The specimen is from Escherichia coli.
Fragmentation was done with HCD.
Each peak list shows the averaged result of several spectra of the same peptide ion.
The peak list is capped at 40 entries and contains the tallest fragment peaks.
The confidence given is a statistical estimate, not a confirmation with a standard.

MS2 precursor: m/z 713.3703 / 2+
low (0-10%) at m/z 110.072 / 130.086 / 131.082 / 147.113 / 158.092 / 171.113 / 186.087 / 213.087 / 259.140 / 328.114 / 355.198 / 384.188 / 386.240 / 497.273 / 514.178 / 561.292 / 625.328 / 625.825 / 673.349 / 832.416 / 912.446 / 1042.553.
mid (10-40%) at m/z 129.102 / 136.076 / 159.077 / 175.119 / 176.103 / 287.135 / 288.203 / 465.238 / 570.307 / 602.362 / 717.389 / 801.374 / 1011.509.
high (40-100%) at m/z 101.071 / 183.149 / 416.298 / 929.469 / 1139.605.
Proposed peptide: TGQPLPDDADLRK
Certainty: 99%
Other possibilities: n/a
Molecular formula: C60H100N18O22
Source protein: Met repressor (metJ, P0A8U6)
Species: Escherichia coli
Stretches of unproven order: T1-G2, A9-D10, L11-R12
Explained peaks:
929.469,y8
1139.605,y10
101.071,immonium Q
416.298,y3
465.238,y8 2+
287.135,b3
159.077,b2
717.389,y6
602.362,y5
129.102,y1-H2O
570.307,y10 2+
147.113,y1
625.825,y11-NH3 2+
384.188,b4
186.087,int. GQ
497.273,b5
131.082,a2
832.416,y7
1042.553,y9
514.178,int. PDDAD
130.086,y1-NH3
625.328,y11-H2O 2+
259.140,a3
158.092,int. GQ-CO
213.087,int. PD
912.446,y8-NH3
328.114,int. PDD